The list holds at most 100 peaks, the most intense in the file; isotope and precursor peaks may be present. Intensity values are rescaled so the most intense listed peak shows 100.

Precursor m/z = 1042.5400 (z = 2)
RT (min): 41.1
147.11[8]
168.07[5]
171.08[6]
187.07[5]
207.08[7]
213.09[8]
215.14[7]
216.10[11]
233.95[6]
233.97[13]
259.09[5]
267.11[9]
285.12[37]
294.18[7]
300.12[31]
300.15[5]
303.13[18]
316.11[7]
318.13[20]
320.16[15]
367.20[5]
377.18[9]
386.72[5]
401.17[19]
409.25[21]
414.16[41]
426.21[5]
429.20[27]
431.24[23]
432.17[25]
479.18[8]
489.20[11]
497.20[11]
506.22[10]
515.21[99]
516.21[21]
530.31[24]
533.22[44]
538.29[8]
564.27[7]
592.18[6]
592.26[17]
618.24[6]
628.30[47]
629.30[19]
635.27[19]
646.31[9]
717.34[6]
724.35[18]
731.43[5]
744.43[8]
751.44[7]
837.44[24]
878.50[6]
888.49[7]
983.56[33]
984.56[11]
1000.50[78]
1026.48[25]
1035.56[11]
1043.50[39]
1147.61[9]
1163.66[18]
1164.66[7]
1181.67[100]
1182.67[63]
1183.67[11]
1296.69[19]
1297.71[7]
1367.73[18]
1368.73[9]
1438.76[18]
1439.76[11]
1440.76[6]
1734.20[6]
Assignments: 147.11 -> y1 | 294.18 -> y2 | 431.24 -> y3 | 530.31 -> y4 | 744.43 -> y6 | 983.56 -> y9 | 1181.67 -> y11 | 1296.69 -> y12 | 1367.73 -> y13 | 1438.76 -> y14 | 216.10 -> b2 | 303.13 -> b3 | 432.17 -> b4 | 533.22 -> b5 | 646.31 -> b6 | 717.34 -> b7 | 1163.66 -> y11-H2O | 285.12 -> b3-H2O | 414.16 -> b4-H2O | 515.21 -> b5-H2O | 628.30 -> b6-H2O | 187.07 -> int AD | 213.09 -> int DP | 215.14 -> int TL | 300.12 -> int TSE-H2O | 318.13 -> int TSE | 367.20 -> int PTPA | 516.21 -> b5-H2O M+1 | 629.30 -> b6-H2O M+1 | 984.56 -> y9 M+1 | 1164.66 -> y11-H2O M+1 | 1182.67 -> y11 M+1 | 1183.67 -> y11 M+2 | 1368.73 -> y13 M+1 | 1439.76 -> y14 M+1 | 1440.76 -> y14 M+2
Call: (+43.01)-ATSETLAADPTPAATIVHFK [99%]
PTMs: carbamylation on the N-terminus; Calculated mass: 2083.0586 Da; Precursor mass error: +3.3 ppm; Matched intensity: 63%; Bonds covered: 14 of 19; From protein: Tensin-1 (TNS1, Q9HBL0); Species: Homo sapiens; Observed mass: 2083.065 Da; Stretches of unproven order: A1-T2, P10-T11, P12-A14, T15-I16

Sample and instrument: The specimen is from Homo sapiens. The sample: material: lung tissue; clinical group: adjacent non-tumor lung; method: label-free LC-MS/MS, Q Exactive, basic reversed-phase fractionation; fraction: bRPLC fraction 07. Cleaved with trypsin. These are HCD spectra.